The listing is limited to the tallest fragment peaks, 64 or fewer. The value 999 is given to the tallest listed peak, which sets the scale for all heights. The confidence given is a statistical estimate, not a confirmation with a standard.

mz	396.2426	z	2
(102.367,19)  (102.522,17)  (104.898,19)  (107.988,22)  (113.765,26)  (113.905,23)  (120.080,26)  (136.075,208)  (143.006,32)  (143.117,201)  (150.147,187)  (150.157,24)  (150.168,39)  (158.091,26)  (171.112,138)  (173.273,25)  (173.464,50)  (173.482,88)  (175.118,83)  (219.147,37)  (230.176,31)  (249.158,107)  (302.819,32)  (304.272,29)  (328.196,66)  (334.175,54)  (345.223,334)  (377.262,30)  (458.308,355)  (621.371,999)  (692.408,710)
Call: VAYIGLR (almost certain)
Molecular formula: C37H62N10O9
Monoisotopic mass: 790.4701 Da
Matched peaks:
immonium Y 136.075
a2 143.117
y1-NH3 158.091
b2 171.112
y1 175.118
y3-NH3 328.196
b3 334.175
y3 345.223
y4 458.308
y5 621.371
y6 692.408

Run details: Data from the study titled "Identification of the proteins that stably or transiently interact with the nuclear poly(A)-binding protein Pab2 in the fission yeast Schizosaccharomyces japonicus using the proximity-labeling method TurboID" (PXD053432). The biological source of the sample is Schizosaccharomyces japonicus. The study asks which proteins stably or transiently associate with the nuclear poly(A)-binding protein Pab2 in fission yeast Schizosaccharomyces japonicus, as part of work on Pab2's role in centromeric heterochromatin. Biotinylated proteins from a strain expressing Pab2-TurboID were compared with those from the untagged parental strain. Experimental condition: material: vegetative cells; genotype: parental strain (untagged); treatment: no bait (parental control); extract: streptavidin enrichment of biotinylated proteins. The proteins had been digested by trypsin. Measured on Orbitrap Fusion (HCD).